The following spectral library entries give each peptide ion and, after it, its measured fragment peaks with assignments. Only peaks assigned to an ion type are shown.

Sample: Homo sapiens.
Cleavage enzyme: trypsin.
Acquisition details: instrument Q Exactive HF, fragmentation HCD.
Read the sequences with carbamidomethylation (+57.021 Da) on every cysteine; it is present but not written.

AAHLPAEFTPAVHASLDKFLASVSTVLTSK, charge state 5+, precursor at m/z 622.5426
mass=234.145, height=0.18 y2
mass=245.643, height=0.17 b5^2+
mass=249.123, height=0.19 int FT
mass=270.144, height=0.22 int TPA
mass=280.139, height=0.86 b3
mass=393.226, height=0.94 b4
mass=448.276, height=0.48 y4
mass=547.342, height=0.34 y5
mass=561.319, height=0.29 b6
mass=648.392, height=0.30 y6
mass=690.357, height=1.00 b7
mass=735.426, height=0.79 y7
mass=834.484, height=0.21 y8
mass=837.423, height=0.54 b8
mass=921.525, height=0.71 y9
mass=992.567, height=0.74 y10
mass=1105.640, height=0.31 y11
Confidence: 99%

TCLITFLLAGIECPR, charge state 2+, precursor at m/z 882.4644
mass=262.085, height=0.67 b2
mass=274.120, height=0.28 int CL
mass=375.169, height=0.60 b3
mass=432.200, height=0.30 y3
mass=561.239, height=0.24 y4
mass=731.346, height=1.00 y6
mass=802.381, height=0.82 y7
mass=915.473, height=0.77 y8
mass=1028.557, height=0.55 y9
mass=1175.616, height=0.42 y10
mass=1276.675, height=0.96 y11
Confidence: 99%